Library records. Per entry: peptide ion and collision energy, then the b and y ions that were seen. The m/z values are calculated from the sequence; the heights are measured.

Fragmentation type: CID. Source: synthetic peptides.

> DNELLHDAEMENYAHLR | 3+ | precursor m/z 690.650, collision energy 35
213.135|4(y3^2+) 230.077|10(b2) 248.653|1(y4^2+) 288.203|10(y2)
330.185|5(y5^2+) 359.120|16(b3) 387.206|12(y6^2+) 425.262|27(y3)
451.728|4(y7^2+) 472.204|12(b4) 496.299|57(y4) 517.248|19(y8^2+)
519.230|5(b9^2+) 581.769|3(y9^2+) 584.751|4(b10^2+) 585.288|10(b5)
617.288|10(y10^2+) 649.272|7(b11^2+) 659.362|34(y5) 674.801|27(y11^2+)
706.293|5(b12^2+) 722.347|8(b6) 743.331|100(y12^2+) 773.405|39(y6)
787.825|19(b13^2+) 799.873|74(y13^2+) 823.344|3(b14^2+) 837.374|6(b7)
856.415|54(y14^2+) 891.873|10(b15^2+) 902.448|19(y7) 908.411|8(b8)
920.936|30(y15^2+) 948.415|13(b16^2+) 1033.488|8(y8) 1037.453|33(b9)
1162.531|2(y9) 1168.494|10(b10) 1233.568|5(y10) 1297.536|9(b11)
1348.595|2(y11) 1411.579|5(b12) 1574.643|1(b13) 1645.680|1(b14)

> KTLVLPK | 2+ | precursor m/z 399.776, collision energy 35
147.113|4(y1) 230.150|2(b2) 244.166|26(y2) 326.723|2(b6^2+)
343.234|1(b3) 357.250|9(y3) 442.302|4(b4) 456.318|7(y4)
555.386|20(b5) 569.402|31(y5) 652.439|14(b6) 670.450|100(y6)

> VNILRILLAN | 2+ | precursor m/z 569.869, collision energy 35
204.098|17(y2) 214.119|7(b2) 298.698|3(b5^2+) 317.182|34(y3)
327.203|6(b3) 411.782|4(b7^2+) 430.266|7(y4) 440.287|5(b4)
463.313|4(y8^2+) 468.324|14(b8^2+) 503.842|47(b9^2+) 520.335|3(y9^2+)
543.350|8(y5) 596.388|6(b5) 699.451|9(y6) 709.472|11(b6)
812.535|15(y7) 822.556|100(b7) 925.619|10(y8) 935.640|63(b8)
1006.677|37(b9)